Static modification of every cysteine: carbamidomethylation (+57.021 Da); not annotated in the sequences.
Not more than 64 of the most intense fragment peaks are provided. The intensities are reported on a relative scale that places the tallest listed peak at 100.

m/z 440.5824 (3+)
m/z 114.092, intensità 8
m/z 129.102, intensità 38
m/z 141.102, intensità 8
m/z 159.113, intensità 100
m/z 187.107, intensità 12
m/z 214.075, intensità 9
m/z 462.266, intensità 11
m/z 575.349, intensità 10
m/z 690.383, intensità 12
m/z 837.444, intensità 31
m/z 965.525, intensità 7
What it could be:
1. SVPAKFDLSSLR (prob. 0.99)
PTMs: none
Elemental formula: C59H98N16O18
Mass error: +0.7 ppm
Backbone bonds with an ion: 5 of 11
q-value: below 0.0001
Stretches of unproven order: S1-V2, P3-K5, S9-R12
Fragment annotation: y(4) at 462.266, y(5) at 575.349, y(6) at 690.383, y(7) at 837.444, b(2) at 187.107, a(2) at 159.113

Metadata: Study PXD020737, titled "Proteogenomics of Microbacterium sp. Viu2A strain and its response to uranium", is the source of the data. In terms of species, the sample is from Microbacterium sp. Shotgun proteomics of the bacterium Microbacterium sp. Viu2A exposed to 10 µM uranyl nitrate versus an unexposed control. Cells were sampled 30 min, 4 h and 24 h after exposure, and proteins were identified against a database derived from the strain's complete genome. Sample details: strain: Viu2A. The digestion used trypsin. The instrument was Q Exactive HF.